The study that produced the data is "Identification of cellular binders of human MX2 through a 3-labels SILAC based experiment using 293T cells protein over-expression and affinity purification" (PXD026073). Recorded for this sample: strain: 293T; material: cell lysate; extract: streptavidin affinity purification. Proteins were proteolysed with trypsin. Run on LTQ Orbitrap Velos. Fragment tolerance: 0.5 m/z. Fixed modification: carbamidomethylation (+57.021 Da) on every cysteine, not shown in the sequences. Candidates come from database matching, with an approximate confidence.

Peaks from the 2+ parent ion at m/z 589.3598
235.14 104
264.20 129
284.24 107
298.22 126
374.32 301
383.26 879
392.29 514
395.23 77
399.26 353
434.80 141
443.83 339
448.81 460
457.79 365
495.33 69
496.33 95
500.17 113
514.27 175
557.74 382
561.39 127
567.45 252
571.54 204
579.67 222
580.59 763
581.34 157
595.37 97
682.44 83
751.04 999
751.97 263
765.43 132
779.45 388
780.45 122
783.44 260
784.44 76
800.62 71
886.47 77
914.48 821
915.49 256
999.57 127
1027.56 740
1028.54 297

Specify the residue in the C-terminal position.
Residue: lysine (K).

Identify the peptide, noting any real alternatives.
#1 R[+6.0201]VHPVSTMIK[+4.0251] 0.99

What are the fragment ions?
264.20 y2; 298.22 b5^2; 392.29 b7^2; 395.23 y3; 399.26 b3; 457.79 b8^2; 496.33 y4 or b4; 514.27 b9^2; 580.59 precursor-18^2; 581.34 precursor-17^2; 595.37 b5; 682.44 y6 or b6; 765.43 b7-18; 779.45 y7; 780.45 y7 13C; 783.44 b7; 784.44 b7 13C; 886.47 a8; 914.48 b8; 915.49 b8 13C; 999.57 a9; 1027.56 b9; 1028.54 b9 13C

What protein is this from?
L-lactate dehydrogenase A chain (LDHA, P00338), residues 269 to 278.